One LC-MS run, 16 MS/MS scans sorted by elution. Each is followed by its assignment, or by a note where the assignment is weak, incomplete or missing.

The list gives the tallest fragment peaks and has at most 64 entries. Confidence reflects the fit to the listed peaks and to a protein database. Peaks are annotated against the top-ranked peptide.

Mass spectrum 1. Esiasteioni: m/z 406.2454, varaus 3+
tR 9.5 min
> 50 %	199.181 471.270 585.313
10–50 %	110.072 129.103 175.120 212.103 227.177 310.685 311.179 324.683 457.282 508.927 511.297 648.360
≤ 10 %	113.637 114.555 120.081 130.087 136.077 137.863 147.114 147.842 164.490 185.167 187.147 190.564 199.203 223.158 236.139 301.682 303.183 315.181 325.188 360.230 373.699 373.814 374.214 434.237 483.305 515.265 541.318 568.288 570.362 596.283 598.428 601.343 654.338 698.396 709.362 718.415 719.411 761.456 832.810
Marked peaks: none
Sequences that fit: not identified
Neutral mass: 1215.714 Da

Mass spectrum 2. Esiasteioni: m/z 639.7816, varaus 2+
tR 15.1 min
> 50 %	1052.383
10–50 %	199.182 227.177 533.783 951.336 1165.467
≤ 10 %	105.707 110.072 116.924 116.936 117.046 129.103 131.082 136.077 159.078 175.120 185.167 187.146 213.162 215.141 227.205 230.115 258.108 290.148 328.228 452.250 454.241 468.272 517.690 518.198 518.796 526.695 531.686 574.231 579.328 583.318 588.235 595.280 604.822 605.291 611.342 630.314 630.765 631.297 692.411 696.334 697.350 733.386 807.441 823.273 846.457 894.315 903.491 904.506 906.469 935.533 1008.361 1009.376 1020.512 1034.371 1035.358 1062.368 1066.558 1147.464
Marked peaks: none
Sequences that fit: unidentified
Neutral mass: 1277.549 Da

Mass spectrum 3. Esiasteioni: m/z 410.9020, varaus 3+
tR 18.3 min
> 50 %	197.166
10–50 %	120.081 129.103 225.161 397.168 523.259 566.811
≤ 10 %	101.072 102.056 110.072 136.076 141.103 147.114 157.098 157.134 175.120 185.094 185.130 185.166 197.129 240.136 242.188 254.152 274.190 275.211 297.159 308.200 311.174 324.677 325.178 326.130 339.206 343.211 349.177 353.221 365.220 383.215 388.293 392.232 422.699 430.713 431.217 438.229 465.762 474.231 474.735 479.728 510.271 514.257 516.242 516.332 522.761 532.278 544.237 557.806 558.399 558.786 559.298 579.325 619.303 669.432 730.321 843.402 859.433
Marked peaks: none
Sequences that fit: not identified
Neutral mass: 1229.684 Da

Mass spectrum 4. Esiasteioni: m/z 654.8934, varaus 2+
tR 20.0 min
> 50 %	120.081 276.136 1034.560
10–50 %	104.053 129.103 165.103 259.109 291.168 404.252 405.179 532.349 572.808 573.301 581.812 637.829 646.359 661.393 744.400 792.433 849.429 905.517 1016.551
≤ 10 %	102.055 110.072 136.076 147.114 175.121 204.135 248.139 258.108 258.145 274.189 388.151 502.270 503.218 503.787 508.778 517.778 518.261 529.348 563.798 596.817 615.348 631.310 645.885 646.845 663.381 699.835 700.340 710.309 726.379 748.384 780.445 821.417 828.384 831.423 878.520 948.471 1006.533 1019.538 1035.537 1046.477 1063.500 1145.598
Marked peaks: none
Sequences that fit: not identified
Neutral mass: 1307.772 Da
A peptide near this m/z would explain some peaks: FQELMEKISGK (2+, m/z 655.35): y1 147.114, y2 204.135, b2 276.136, y3 291.168, y4 404.252, b3 405.179, b4 518.261, y5 532.349, y7 792.433, y8 905.517, y9 1034.560

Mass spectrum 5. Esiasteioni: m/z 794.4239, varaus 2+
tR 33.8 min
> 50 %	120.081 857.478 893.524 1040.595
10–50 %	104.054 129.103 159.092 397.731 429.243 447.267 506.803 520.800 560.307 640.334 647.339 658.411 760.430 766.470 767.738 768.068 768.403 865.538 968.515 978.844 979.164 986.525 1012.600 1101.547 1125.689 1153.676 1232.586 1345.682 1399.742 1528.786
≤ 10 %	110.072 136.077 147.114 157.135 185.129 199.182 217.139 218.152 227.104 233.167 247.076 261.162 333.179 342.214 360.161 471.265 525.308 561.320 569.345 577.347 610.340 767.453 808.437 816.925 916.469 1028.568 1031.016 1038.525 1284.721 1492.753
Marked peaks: none
Sequences that fit: no peptide assigned
Neutral mass: 1586.833 Da

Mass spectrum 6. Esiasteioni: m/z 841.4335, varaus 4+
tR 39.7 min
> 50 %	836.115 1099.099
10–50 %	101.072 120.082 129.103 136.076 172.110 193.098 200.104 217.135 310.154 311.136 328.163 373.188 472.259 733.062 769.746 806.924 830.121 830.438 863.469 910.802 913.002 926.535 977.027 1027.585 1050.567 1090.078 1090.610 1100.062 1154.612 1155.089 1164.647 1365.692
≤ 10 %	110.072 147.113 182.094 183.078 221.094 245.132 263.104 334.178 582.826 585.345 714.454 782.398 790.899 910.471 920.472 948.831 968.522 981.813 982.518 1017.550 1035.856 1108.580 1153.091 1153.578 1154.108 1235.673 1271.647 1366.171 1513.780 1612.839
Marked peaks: none
Sequences that fit: no reliable match
Neutral mass: 3361.705 Da
A peptide near this m/z would explain some peaks: QAQPFQVIVDYAHTPDGLANVLK (3+, m/z 842.12): y1 147.113, b2 200.104, b3 328.163, y7 714.454, y9 926.535, y10 1027.585, y12 1235.673, y15 1612.839

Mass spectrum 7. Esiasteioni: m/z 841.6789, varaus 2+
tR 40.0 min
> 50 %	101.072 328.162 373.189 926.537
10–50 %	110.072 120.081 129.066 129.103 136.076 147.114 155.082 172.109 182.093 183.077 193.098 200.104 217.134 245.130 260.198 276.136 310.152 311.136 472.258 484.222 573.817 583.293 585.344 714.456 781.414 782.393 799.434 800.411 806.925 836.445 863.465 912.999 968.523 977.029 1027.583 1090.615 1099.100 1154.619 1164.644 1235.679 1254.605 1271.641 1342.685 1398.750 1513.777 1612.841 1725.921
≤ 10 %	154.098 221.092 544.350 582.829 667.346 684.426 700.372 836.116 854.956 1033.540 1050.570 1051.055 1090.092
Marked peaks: none
Sequences that fit: unknown
Neutral mass: 1681.343 Da
A peptide near this m/z would explain some peaks: QAQPFQVIVDYAHTPDGLANVLK (3+, m/z 842.12): y1 147.114, b2 200.104, y2 260.198, b3 328.162, y9 926.537, y10 1027.583, y11 1164.644, y12 1235.679, y15 1612.841, y16 1725.921

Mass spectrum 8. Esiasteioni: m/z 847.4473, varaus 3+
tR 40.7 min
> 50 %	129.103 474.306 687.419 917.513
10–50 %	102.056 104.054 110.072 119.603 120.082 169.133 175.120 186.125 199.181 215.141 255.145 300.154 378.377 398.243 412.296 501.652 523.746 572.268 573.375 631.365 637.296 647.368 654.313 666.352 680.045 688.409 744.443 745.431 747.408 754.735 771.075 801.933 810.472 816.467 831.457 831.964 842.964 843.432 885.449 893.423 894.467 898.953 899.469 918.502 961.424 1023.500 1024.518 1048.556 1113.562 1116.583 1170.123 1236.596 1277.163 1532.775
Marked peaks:
175.120 → y1 +R
747.408 → y7
894.467 → y8 +F
1023.500 → y9 +E
898.953 → y16++
631.365 → b6
744.443 → b7 +I
102.056 → Imm-E
120.082 → Imm-F
Sequences that fit:
* FGKNALIPELGETFEFSSGEVIR | probable, 90%
Modified residues: none; Mass error: +9.5 ppm; Neutral mass: 2539.320 Da

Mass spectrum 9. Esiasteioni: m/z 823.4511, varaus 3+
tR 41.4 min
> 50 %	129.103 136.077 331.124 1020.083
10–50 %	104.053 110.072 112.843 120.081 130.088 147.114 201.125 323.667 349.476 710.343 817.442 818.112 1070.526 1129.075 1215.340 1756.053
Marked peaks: none
Sequences that fit: no reliable match
Neutral mass: 2467.331 Da

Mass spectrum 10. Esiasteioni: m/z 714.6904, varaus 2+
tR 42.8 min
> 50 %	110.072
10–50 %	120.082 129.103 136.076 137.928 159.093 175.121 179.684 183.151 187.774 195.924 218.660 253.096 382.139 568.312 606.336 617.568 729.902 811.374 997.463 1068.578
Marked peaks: none
Sequences that fit: unidentified
Neutral mass: 1427.366 Da

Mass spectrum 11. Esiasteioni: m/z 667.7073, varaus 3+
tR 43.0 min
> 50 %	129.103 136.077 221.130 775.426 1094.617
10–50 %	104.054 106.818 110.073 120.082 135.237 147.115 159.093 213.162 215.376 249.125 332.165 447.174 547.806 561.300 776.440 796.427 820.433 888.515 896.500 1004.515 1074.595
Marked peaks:
147.115 → y1 +K
1094.617 → y9
547.806 → y9++
820.433 → y14++
249.125 → b2 +TF
1004.515 → b9
129.103 → y1-H2O
221.130 → a2
332.165 → M[Oxidation]AL internal
104.054 → Imm-M
120.082 → Imm-F
136.077 → Imm-Y
Sequences that fit:
* TFLDVM[Oxidation]ALPYAFILDKK | unlikely, 35%
Neutral mass: 2000.100 Da

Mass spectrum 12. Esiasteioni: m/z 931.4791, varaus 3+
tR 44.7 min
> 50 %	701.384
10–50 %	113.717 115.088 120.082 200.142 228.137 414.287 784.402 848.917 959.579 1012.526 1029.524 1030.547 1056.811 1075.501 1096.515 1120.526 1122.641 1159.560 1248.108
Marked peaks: none
Sequences that fit: none found
Neutral mass: 2791.415 Da

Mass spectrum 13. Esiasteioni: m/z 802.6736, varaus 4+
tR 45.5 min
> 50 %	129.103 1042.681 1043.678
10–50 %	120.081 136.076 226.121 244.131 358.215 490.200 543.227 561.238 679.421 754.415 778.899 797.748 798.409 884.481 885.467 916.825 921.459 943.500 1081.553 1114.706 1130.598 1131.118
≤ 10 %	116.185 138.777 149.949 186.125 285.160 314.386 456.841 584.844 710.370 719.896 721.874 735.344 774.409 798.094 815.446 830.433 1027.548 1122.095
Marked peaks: none
Sequences that fit: not identified
Neutral mass: 3206.665 Da

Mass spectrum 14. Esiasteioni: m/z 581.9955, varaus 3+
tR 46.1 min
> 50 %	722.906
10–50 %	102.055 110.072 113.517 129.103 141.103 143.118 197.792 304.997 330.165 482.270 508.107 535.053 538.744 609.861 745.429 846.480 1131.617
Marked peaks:
745.429 → y7
609.861 → y11++
722.906 → y13++ +PE
482.270 → y13+++
102.055 → Imm-E
Sequences that fit:
* LWPEAVFRDISAAIR | possible, 60%
Neutral mass: 1742.965 Da

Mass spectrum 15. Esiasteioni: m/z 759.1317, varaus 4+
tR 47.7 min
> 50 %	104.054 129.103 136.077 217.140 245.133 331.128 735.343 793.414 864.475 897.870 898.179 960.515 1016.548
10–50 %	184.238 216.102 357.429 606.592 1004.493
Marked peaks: none
Sequences that fit: no peptide assigned
Neutral mass: 3032.498 Da

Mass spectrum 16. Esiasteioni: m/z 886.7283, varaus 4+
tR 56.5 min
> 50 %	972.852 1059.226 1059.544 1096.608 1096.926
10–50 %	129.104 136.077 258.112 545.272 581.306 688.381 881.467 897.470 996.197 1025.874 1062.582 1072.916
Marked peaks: none
Sequences that fit: none found
Neutral mass: 3542.884 Da

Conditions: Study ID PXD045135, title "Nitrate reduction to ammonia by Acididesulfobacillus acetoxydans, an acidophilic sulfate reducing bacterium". The sample was sourced from Acididesulfobacillus acetoxydans. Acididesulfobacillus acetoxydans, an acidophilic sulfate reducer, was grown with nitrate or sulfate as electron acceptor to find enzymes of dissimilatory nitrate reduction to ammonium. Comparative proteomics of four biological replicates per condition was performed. Experimental condition: strain: DSM 29876; material: cells; medium: anoxic basal medium with glycerol and yeast extract; time: mid-exponential phase; treatment: nitrate as electron acceptor (20 mM nitrate). The peptides come from proteins digested with trypsin. Spectra were recorded on Orbitrap Exploris 480 using HCD fragmentation.